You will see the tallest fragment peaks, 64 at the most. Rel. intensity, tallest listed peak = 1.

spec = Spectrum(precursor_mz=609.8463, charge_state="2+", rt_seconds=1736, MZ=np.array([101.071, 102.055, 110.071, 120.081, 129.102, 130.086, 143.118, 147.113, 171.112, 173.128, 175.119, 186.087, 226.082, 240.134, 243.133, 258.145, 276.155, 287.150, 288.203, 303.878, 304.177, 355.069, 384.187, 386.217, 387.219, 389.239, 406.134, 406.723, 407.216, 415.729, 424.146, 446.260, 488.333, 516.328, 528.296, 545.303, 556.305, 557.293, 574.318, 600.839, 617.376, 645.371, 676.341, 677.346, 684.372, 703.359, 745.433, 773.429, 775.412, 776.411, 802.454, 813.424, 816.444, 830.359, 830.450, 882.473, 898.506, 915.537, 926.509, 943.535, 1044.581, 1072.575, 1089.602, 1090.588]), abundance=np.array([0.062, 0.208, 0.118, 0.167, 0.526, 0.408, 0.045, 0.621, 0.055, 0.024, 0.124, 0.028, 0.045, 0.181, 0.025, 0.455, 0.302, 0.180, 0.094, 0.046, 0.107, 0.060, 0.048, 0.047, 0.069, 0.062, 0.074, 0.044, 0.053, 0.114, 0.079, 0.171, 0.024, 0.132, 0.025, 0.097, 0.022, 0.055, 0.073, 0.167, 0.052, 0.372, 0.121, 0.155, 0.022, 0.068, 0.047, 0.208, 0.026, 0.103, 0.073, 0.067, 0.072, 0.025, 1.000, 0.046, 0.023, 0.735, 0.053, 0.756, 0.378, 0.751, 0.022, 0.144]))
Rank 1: FRVLEQGLEK (99%)
Modified residues: none
Chemical formula: C55H91N15O16
Calculated mass: 1217.6768 Da
Mass error: +1.0 ppm
Bond coverage: 8 of 9
Protein's organism: Homo sapiens
Measured neutral mass: 1217.678 Da
Order taken from the database: F1-R2
Explained peaks:
| m/z | ion |
|---|---|
| 101.071 | Q immonium |
| 102.055 | E immonium |
| 120.081 | F immonium |
| 129.102 | y1-H2O |
| 130.086 | y1-NH3 |
| 143.118 | int. GL-CO |
| 147.113 | y1 |
| 171.112 | int. GL |
| 186.087 | int. QG |
| 243.133 | int. LE |
| 258.145 | y2-H2O |
| 276.155 | y2 |
| 287.150 | b2-NH3 |
| 304.177 | b2 |
| 386.217 | b3-NH3 |
| 387.219 | b6^2 |
| 389.239 | y3 |
| 406.723 | b7-H2O^2 |
| 407.216 | b7-NH3^2 |
| 415.729 | b7^2 |
| 446.260 | y4 |
| 488.333 | a4 |
| 516.328 | b4 |
| 556.305 | y5-H2O |
| 557.293 | y5-NH3 |
| 574.318 | y5 |
| 600.839 | prec-H2O^2 |
| 617.376 | a5 |
| 645.371 | b5 |
| 703.359 | y6 |
| 745.433 | a6 |
| 773.429 | b6 |
| 802.454 | a7 |
| 813.424 | b7-NH3 |
| 816.444 | y7 |
| 830.450 | b7 |
| 915.537 | a8 |
| 926.509 | b8-NH3 |
| 943.535 | b8 |
| 1044.581 | a9 |
| 1072.575 | b9 |

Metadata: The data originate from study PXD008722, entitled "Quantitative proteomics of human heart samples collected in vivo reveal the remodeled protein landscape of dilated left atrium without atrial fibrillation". Species: Homo sapiens. Conditions of this sample: material: right atrium biopsy; clinical group: mitral valve regurgitation; fraction: 4. The proteins had been digested by trypsin. Instrument and fragmentation method: Q Exactive, HCD.